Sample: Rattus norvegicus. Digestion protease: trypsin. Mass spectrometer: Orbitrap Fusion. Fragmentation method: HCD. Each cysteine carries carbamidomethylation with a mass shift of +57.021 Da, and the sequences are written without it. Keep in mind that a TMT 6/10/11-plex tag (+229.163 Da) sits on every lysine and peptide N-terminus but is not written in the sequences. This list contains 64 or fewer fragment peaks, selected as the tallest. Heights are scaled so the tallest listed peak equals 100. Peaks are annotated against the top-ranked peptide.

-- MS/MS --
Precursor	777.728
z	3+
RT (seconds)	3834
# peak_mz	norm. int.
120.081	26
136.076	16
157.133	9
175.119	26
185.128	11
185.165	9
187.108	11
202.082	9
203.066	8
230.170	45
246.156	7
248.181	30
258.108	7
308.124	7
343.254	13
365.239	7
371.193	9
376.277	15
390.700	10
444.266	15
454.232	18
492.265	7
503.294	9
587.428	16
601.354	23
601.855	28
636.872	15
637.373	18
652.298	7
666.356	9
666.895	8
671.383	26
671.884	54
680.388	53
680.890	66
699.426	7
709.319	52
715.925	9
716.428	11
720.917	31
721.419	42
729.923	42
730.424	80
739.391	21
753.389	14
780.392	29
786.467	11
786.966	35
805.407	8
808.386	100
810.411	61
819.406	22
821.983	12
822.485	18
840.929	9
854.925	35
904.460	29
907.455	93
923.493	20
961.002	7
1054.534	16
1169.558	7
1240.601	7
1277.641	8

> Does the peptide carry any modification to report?
No, there is none to report.

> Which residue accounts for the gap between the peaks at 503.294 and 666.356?
Gap: 163.062 | Match: tyrosine (Y) | Residue mass: 163.063

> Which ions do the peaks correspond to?
120.081 immonium F | 136.076 immonium Y | 175.119 y1 | 230.170 whole tag | 246.156 y2 | 258.108 internal AAD | 308.124 internal GSY | 371.193 internal IAAD | 492.265 b2 | 503.294 y5 | 652.298 b3 | 666.356 y6 | 709.319 b4 | 753.389 y7 | 780.392 a5 | 808.386 b5 | 810.411 y8 | 907.455 b6 | 923.493 y9 | 1054.534 y10 | 1169.558 y11 | 1240.601 y12 | 1277.641 b10

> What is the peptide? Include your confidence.
FDCGVVIAADMLGSYGSLAR, probability 99%

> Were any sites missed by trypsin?
Missed sites: 0.